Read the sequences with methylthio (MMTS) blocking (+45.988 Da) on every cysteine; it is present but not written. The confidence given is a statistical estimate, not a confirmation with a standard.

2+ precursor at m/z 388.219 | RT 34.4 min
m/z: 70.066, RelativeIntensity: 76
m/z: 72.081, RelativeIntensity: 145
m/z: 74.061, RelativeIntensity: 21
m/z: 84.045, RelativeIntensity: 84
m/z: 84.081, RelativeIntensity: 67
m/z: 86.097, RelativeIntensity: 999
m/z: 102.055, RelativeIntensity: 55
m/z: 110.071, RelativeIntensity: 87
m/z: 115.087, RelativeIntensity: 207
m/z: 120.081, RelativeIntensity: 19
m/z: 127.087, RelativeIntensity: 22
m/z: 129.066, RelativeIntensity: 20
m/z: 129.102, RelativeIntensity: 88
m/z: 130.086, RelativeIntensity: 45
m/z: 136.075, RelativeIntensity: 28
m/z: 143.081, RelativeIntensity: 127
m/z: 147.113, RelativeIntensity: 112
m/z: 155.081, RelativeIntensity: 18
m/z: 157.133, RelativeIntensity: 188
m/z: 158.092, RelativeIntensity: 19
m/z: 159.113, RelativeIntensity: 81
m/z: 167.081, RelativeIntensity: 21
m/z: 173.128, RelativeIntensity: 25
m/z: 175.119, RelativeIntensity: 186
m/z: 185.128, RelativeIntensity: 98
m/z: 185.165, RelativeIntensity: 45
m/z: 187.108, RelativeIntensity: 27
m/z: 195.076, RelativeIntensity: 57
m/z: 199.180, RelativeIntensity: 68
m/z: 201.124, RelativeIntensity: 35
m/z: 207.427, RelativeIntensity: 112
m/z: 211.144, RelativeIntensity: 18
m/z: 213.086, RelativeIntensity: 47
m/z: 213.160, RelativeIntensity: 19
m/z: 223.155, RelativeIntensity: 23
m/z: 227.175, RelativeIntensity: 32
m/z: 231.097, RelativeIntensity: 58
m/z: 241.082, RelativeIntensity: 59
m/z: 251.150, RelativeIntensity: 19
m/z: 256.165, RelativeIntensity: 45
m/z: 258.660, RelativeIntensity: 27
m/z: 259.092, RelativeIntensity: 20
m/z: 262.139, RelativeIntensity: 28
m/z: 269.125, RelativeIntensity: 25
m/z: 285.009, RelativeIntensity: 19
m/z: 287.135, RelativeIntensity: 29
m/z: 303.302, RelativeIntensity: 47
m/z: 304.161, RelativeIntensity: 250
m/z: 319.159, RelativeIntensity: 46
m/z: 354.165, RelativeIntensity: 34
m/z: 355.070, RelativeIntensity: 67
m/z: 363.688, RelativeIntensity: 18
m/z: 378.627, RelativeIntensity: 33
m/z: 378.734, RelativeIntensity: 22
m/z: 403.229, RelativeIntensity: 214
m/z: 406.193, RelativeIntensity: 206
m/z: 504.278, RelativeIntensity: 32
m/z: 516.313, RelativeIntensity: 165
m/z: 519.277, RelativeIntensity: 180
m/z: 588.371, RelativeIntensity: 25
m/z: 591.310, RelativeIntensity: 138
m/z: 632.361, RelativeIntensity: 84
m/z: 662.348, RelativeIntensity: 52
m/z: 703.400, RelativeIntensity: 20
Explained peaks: 175.119 is y1+, 304.161 is y2+, 504.278 is y4+, 591.310 is y5+, 662.348 is y6+, 185.128 is b2+, 158.092 is y1-NH3+, 287.135 is y2-NH3+, 157.133 is a2+, 84.045 is immonium E-H2O, 86.097 is immonium L/I, 102.055 is immonium E
Proposed sequence: LASSLER
Probability: 0.98
Bond coverage: 5 of 6
Observed mass: 774.423 Da
Residues whose order the peaks leave open: S4-L5

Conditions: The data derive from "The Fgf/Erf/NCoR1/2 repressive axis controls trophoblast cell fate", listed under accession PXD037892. The sample material stems from Mus musculus. Sample conditions: strain: TSGFP trophoblast stem cell line; material: trophoblast stem cells; genotype: Tbl1x-3xFlag overexpression; treatment: PD0325901; dose: 3 µM; extract: anti-FLAG co-immunoprecipitation of nuclear extract, on-bead digest; method: Q Exactive HF. The peptides result from digestion with trypsin. The experiment used HCD for fragmentation.